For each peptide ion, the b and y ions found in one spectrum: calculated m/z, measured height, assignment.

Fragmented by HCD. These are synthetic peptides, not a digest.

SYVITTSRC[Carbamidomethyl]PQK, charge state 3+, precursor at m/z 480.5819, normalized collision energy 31
m=147.11;h=9 "y1"
m=251.10;h=44 "b2"
m=275.17;h=1 "y2"
m=350.17;h=7 "b3"
m=372.22;h=5 "y3"
m=388.20;h=2 "y6^2"
m=438.72;h=9 "y7^2"
m=489.25;h=51 "y8^2"
m=532.25;h=2 "y4"
m=545.79;h=75 "y9^2"
m=583.29;h=1 "b10^2"
m=595.32;h=100 "y10^2"
m=676.85;h=5 "y11^2"
m=688.36;h=2 "y5"
m=775.39;h=6 "y6"
m=876.44;h=13 "y7"
m=977.48;h=31 "y8"
m=1090.57;h=2 "y9"

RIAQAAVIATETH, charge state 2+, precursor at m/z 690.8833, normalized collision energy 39
m=156.08;h=100 "y1"
m=257.12;h=30 "y2"
m=270.19;h=1 "b2"
m=306.18;h=5 "b6^2"
m=341.23;h=1 "b3"
m=355.72;h=5 "b7^2"
m=386.17;h=3 "y3"
m=412.26;h=3 "b8^2"
m=447.78;h=1 "b9^2"
m=469.29;h=3 "b4"
m=487.21;h=4 "y4"
m=498.30;h=1 "b10^2"
m=540.33;h=5 "b5"
m=558.25;h=3 "y5"
m=611.36;h=17 "b6"
m=671.34;h=1 "y6"
m=710.43;h=34 "b7"
m=823.51;h=11 "b8"
m=894.55;h=8 "b9"
m=995.60;h=4 "b10"
m=1124.64;h=14 "b11"
m=1225.69;h=3 "b12"

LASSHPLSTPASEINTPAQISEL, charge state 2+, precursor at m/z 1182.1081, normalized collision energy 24
m=461.26;h=6 "y4"
m=496.25;h=8 "b5"
m=589.32;h=13 "y5"
m=757.41;h=100 "y7"
m=793.42;h=8 "b8"
m=803.91;h=11 "b16^2"
m=858.46;h=17 "y8"
m=894.47;h=19 "b9"
m=951.98;h=52 "b19^2"
m=972.50;h=10 "y9"
m=1008.52;h=86 "b20^2"
m=1052.04;h=23 "b21^2"
m=1062.56;h=7 "b11"
m=1116.56;h=22 "b22^2"
m=1149.59;h=16 "b12"
m=1278.63;h=14 "b13"
m=1391.72;h=24 "b14"
m=1469.75;h=7 "y14"
m=1505.76;h=20 "b15"
m=1606.81;h=69 "b16"
m=1774.90;h=9 "b18"